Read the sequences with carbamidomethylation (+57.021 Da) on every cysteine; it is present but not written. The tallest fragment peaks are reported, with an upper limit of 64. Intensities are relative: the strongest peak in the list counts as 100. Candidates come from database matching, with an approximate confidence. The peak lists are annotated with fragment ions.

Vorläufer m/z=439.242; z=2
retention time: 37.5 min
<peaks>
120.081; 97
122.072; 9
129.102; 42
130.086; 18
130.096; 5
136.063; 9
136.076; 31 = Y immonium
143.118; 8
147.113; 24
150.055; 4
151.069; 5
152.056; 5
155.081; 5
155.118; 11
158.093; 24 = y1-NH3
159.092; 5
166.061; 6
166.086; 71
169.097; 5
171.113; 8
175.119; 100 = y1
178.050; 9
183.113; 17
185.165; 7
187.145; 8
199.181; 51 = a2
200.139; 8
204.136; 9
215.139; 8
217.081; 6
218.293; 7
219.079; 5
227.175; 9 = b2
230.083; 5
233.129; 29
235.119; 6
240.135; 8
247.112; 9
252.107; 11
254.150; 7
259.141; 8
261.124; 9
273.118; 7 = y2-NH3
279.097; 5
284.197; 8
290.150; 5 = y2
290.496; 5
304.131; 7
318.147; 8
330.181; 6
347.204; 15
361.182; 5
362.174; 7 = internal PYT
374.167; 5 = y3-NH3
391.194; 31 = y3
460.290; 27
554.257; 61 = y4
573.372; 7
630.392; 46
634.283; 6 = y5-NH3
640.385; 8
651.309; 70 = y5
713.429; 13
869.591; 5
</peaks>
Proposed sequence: LLPYTDR
Estimated probability: 0.98
Calculated mass: 876.4705 Da
Intensity explained: 38%
Bonds covered: 5 of 6
Protein: Small ribosomal subunit protein bS18 (rpsR, B4F277)
Protein positions: 67-73
Cleavage: one end was not made by the enzyme
Stretches of unproven order: none

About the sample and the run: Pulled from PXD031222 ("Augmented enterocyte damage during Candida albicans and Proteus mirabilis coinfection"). Species in the dataset: Candida albicans and Proteus mirabilis HI4320. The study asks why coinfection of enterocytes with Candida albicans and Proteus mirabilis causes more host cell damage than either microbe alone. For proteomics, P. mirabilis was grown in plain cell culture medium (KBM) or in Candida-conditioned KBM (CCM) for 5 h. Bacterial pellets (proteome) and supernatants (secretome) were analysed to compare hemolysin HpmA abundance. Experimental condition: strain: HI4320; medium: KBM cell culture medium; treatment: none (unconditioned medium); time: 5 h. Proteins were cut into peptides with trypsin. The instrument in this experiment was Q Exactive HF.